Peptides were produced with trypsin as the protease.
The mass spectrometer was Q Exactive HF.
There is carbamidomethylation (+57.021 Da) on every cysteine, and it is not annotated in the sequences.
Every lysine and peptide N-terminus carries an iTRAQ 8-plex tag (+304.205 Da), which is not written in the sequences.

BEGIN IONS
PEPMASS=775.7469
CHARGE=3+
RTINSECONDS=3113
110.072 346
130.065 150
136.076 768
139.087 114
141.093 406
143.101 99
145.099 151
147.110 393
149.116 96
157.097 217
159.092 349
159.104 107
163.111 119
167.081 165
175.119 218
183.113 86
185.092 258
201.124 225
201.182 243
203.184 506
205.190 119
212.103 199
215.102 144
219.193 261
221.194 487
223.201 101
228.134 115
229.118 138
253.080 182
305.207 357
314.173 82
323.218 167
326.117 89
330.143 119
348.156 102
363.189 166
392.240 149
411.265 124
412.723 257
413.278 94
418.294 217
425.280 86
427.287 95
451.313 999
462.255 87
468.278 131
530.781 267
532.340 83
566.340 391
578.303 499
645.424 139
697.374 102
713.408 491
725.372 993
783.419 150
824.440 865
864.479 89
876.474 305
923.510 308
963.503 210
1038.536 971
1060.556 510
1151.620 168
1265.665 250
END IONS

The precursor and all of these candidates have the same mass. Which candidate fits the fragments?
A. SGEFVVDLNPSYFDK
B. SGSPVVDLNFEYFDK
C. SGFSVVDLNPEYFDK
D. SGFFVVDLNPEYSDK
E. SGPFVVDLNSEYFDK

Answer: A

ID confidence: 99%
Matched peaks:
  136.08 immonium Y
  157.10 int PS-28
  167.08 int PS-18
  185.09 int PS
  201.12 int DL-28
  212.10 int NP
  215.10 int VD
  228.13 int LN
  229.12 int DL
  330.14 int PSY-18
  348.16 int PSY
  392.24 b1
  451.31 y1
  530.78 y6^2
  566.34 y2
  578.30 b3
  697.37 a4
  713.41 y3
  725.37 b4
  824.44 b5
  876.47 y4
  923.51 b6
  963.50 y5
  1038.54 b7
  1060.56 y6
  1151.62 b8
  1265.67 b9